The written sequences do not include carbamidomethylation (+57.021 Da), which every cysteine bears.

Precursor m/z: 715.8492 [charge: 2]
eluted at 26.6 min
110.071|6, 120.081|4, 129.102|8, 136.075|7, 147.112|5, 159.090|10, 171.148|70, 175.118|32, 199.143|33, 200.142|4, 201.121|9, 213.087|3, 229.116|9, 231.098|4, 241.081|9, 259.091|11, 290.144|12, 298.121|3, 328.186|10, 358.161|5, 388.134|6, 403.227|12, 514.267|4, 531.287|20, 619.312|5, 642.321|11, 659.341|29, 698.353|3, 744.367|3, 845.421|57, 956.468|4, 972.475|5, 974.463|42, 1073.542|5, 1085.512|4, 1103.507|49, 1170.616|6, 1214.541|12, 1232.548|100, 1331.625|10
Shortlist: {"VVEEEWQQIDR": 0.99}
Formula: C62H95N17O22
Mass error: +0.1 ppm
Intensity explained: 88%
Cleavages seen: 10 of 10
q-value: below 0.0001
Source protein: Lamina-associated polypeptide 2, isoforms alpha/zeta (Tmpo, Q61033)
Neutral mass: 1429.684 Da
Peak identities: [(159.09, "imm W"), (171.15, "a2"), (175.12, "y1"), (199.14, "b2"), (201.12, "int. VE-CO"), (229.12, "int. VE"), (231.10, "int. EE-CO"), (241.08, "int. EE-H2O"), (259.09, "int. EE"), (290.14, "y2"), (328.19, "b3"), (358.16, "int. VEE"), (388.13, "int. EEE"), (403.23, "y3"), (531.29, "y4"), (642.32, "y5-NH3"), (659.34, "y5"), (845.42, "y6"), (974.46, "y7"), (1103.51, "y8"), (1214.54, "y9-H2O"), (1232.55, "y9"), (1331.63, "y10")]

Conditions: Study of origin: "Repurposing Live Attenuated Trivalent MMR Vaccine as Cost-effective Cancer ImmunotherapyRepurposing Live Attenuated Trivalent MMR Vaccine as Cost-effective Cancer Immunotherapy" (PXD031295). The biological material was derived from Mus musculus. Sample details: strain: Hepa 1-6 syngeneic tumor; material: tumor tissue, formalin-fixed paraffin-embedded. Proteins were subjected to digestion with trypsin. Instrument | Orbitrap Exploris 480.